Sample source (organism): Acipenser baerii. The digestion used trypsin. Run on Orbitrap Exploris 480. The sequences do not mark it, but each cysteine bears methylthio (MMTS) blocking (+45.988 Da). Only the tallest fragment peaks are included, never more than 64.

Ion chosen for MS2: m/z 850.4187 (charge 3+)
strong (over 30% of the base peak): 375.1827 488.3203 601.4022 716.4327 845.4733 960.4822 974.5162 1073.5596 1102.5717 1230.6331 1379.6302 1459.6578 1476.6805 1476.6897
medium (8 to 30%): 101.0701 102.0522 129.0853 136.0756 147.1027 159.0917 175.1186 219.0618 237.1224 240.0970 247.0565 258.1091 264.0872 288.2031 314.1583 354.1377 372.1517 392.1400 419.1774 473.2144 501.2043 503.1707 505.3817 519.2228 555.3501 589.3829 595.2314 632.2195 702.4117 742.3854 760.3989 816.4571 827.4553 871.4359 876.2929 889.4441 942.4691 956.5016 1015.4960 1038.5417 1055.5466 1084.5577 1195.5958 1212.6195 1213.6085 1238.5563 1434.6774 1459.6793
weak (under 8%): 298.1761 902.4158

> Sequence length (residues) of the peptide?
Peptide length = 21 residues.

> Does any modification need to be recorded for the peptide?
No reportable modification.

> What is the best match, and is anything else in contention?
EQNFKLEALPCQQEEDLLSLR [confident]

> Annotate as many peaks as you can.
974.52 → y8
1102.57 → y9
845.47 → y7
1476.68 → y12
1073.56 → b9
1379.63 → y11
716.43 → y6
601.40 → y5
960.48 → b8
1459.66 → y12-NH3
488.32 → y4
1230.63 → y10
1055.55 → b9-H2O
1213.61 → y10-NH3
1084.56 → y9-H2O
101.07 → imm Q
1212.62 → y10-H2O
247.06 → internal-PC
175.12 → y1
219.06 → internal-PC-CO
942.47 → b8-H2O
354.14 → b3-H2O
503.17 → internal-PCQQ
240.10 → b2-H2O
501.20 → b4-H2O
956.50 → y8-H2O
742.39 → b6-H2O
871.44 → b7-H2O
889.44 → b7
258.11 → b2
760.40 → b6
288.20 → y2
372.15 → b3
827.46 → y7-H2O
519.22 → b4
632.22 → internal-PCQQE

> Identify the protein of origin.
Guanylate cyclase (EOD39_8564, A0A662YZ26, Acipenser ruthenus), residues 2132 to 2152 (shared; other genes: 1).

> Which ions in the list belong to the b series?
b2, b3, b4, b6, b7, b8 and b9.

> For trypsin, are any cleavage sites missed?
1 found, after K5.

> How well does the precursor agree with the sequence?
The calculated value is m/z 850.4173, and the resulting error is +1.6 ppm.